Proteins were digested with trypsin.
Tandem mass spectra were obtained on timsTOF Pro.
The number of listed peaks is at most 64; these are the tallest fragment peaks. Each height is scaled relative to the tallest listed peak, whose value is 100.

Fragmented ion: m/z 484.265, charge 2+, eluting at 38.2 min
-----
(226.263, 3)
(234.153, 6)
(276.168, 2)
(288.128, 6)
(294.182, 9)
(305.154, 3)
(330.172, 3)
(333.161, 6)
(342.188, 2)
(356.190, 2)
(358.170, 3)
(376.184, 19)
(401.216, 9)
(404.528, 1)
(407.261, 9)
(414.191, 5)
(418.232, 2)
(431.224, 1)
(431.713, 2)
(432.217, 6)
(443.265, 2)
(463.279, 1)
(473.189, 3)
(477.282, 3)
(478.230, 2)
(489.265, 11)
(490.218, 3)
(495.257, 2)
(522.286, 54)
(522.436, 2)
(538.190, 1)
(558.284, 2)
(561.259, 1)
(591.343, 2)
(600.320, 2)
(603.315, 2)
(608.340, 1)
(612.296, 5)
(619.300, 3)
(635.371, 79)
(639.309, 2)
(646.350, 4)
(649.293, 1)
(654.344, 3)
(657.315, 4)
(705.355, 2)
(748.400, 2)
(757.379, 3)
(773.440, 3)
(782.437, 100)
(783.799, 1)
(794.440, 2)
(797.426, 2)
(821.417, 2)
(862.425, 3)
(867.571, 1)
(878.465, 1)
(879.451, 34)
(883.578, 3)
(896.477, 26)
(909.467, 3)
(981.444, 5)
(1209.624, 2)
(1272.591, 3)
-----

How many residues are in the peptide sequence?
Its length is 8 residues.

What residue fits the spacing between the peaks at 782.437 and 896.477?
Observed difference: 114.040. Matching residue: asparagine (N). Residue mass: 114.043.

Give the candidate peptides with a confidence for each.
ANFLDLFK (99%)

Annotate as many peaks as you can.
782.44  y6
635.37  y5
522.29  y4
879.45  y7-17
896.48  y7
376.18  int FLD
489.27  int FLDL
407.26  y3
294.18  y2
657.32  b6-17
305.15  a3
821.42  b7
276.17  y2-18
561.26  b5
878.47  y7-18

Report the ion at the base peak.
Ion: y6. m/z: 782.437. Corresponds to the last 6 residues (FLDLFK), charge 1+.

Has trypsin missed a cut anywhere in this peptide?
There are none.

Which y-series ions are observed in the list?
y2, y3, y4, y5, y6 and y7.